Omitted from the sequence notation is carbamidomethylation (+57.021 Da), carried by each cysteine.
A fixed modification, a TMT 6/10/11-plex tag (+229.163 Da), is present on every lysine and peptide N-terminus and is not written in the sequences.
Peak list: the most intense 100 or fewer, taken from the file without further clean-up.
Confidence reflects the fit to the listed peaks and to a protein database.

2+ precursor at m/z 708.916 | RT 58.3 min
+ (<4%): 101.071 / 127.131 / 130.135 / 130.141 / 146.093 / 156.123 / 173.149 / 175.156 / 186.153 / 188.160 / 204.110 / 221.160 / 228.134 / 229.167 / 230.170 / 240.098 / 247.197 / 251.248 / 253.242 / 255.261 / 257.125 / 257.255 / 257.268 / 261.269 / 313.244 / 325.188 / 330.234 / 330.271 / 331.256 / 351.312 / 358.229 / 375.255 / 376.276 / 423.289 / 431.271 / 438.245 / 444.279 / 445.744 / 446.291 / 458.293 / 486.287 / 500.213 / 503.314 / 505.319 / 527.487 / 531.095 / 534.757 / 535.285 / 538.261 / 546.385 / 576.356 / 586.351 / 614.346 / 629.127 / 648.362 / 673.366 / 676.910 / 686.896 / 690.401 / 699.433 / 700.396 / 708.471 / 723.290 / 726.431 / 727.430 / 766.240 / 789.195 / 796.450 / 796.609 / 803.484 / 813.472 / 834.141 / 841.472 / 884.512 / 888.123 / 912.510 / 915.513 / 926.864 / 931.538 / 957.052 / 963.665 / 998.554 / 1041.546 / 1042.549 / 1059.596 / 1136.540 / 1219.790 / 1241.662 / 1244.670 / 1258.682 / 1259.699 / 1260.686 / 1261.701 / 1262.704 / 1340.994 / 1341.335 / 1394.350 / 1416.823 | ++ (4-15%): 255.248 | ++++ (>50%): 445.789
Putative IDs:
1. QQQLNAEK, 90%
Modified residues: only the fixed ones; Formula: C55[13C]8H107N15[15N]2O19; Backbone bonds with an ion: 7 of 7; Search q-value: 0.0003; Organism: Cyprinodon variegatus; Order not fixed by the main ion series: none
Peak annotations:
  230.170 tag ion
  1416.823 prec
  614.346 b(3)
  127.131 reporter
  358.229 b(1)
  486.287 b(2)
  376.276 y(1)
  130.135 reporter
  130.141 reporter
  330.234 a(1)
  586.351 a(3)
  803.484 y(5)
  690.401 y(4)
  841.472 b(5)
  576.356 y(3)
  505.319 y(2)
  727.430 b(4)
  912.510 b(6)
  931.538 y(6)
  458.293 a(2)
  1059.596 y(7)
  1041.546 b(7)
  813.472 a(5)
  1042.549 b(7) 13C
  700.396 prec-17(2+)
  673.366 y(4)-17
  699.433 a(4)
  884.512 a(6)
  101.071 Imm-Q

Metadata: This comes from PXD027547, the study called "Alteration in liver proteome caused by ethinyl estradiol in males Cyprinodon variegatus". The sample comes from Cyprinodon variegatus. The study asks how the synthetic estrogen ethinyl estradiol changes the liver proteome of adult male sheepshead minnow. Fish were exposed to 100 ng/L ethinyl estradiol or a DMSO solvent control for 7 days. Five pools per treatment, each of three fish, were labelled in one TMT10-plex set and split into 8 fractions. Conditions of this sample: run type: fraction series; material: liver; sex: male; TMT mix: 5 ethinyl estradiol 100 ng/L pools and 5 solvent control (DMSO) pools; time: 7 days exposure. Protease used: trypsin. Measured on LTQ Orbitrap Elite.